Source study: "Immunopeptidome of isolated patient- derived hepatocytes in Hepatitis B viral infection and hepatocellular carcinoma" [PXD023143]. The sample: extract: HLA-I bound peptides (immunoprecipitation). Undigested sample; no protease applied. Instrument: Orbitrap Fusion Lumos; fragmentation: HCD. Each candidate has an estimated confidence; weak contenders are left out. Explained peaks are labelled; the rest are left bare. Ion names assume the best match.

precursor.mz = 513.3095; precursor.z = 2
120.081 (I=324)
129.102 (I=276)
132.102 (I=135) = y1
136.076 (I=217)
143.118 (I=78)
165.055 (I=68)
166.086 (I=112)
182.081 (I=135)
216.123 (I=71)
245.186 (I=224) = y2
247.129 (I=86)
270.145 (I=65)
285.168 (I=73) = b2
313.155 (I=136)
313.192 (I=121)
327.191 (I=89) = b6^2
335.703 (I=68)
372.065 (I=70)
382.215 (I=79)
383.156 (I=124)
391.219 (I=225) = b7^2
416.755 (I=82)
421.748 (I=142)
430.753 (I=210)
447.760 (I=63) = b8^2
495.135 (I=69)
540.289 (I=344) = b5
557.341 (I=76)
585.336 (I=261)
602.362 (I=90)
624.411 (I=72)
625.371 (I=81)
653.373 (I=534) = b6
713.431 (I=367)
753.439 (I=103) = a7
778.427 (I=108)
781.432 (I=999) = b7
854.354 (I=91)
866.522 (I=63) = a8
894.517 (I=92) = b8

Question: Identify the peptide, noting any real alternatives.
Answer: QRPSAIQLL [0.98]